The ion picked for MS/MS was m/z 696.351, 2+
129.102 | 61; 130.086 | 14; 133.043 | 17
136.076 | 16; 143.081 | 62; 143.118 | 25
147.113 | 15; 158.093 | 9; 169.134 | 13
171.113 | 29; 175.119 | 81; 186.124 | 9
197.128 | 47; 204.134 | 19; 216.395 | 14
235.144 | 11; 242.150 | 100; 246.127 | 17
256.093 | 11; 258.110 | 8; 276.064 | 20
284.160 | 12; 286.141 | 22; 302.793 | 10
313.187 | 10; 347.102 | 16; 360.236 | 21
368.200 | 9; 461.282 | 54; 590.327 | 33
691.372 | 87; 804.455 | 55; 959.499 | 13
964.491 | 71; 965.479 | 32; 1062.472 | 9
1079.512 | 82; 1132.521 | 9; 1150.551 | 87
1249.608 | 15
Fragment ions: y1+ +R = 175.119, y3+ +GK = 360.236, y4+ +T = 461.282, y5+ +E = 590.327, y6+ +T = 691.372, y7+ +L = 804.455, y8+ +C[Carbamidomethyl] = 964.491, y9+ +D = 1079.512, y10+ +A = 1150.551, y11+ +V = 1249.608, b2+ +AA = 143.081, b3+ +V = 242.150, b4+ +A = 313.187, y1-NH3+ = 158.093, internal AV-CO = 143.118, internal AV = 171.113, internal GK = 186.124, internal DC[Carbamidomethyl] = 276.064, internal VAD = 286.141, internal ADC[Carbamidomethyl] = 347.102, imm C(cam) = 133.043
Interpretation: AAVADC[Carbamidomethyl]LTETGKR
Chance of being right: 99%
Modifications: carbamidomethylation on C6
Chemical formula: C56H98N18O21S
Theoretical neutral mass: 1390.6875 Da
Share of listed intensity explained: 73%
Protein: UDP-N-acetyl-D-mannosamine dehydrogenase (rffD, B4F1W0)
Residues: 305-317
Organism: Proteus mirabilis

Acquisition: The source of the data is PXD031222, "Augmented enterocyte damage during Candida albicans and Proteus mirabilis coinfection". The study's record names Candida albicans and Proteus mirabilis HI4320. Recorded for this sample: strain: HI4320; medium: KBM cell culture medium; treatment: none (unconditioned medium); time: 5 h. Digestion protease: trypsin. Instrument: Q Exactive HF.